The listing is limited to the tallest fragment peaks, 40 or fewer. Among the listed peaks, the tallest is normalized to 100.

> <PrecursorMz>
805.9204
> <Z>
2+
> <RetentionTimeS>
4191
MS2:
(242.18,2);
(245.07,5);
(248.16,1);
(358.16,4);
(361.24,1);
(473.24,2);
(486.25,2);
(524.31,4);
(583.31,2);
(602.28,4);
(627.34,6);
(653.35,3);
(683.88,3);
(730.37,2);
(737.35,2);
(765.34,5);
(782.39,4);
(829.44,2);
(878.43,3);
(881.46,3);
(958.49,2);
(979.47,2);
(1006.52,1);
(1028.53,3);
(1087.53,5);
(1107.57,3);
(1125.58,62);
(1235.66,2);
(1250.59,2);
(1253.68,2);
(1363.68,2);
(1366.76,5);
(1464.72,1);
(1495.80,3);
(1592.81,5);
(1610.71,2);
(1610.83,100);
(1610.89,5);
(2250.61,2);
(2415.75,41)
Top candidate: DELKPFVEEYLTK - 99%
Modifications: none | Calculated monoisotopic mass: 1609.8239 Da | Intensity explained: 80% | Cleavages seen: 12 of 12 | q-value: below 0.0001 | Measured neutral mass: 1609.826 Da | Stretches of unproven order: none
Labelled peaks: 242.18 -> internal LK; 245.07 -> b2; 248.16 -> y2; 358.16 -> b3; 361.24 -> y3; 473.24 -> internal PFVE; 486.25 -> b4; 524.31 -> y4; 583.31 -> b5; 602.28 -> internal PFVEE; 627.34 -> y10++; 653.35 -> y5; 683.88 -> y11++; 730.37 -> b6; 765.34 -> internal PFVEEY; 782.39 -> y6; 829.44 -> b7; 881.46 -> y7; 958.49 -> b8; 1028.53 -> y8; 1087.53 -> b9; 1107.57 -> y9-H2O; 1125.58 -> y9; 1235.66 -> y10-H2O; 1250.59 -> b10; 1253.68 -> y10; 1363.68 -> b11; 1366.76 -> y11; 1464.72 -> b12; 1495.80 -> y12; 1610.83 -> prec

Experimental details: Digestion of the proteins employed trypsin. Source instrument: timsTOF Pro.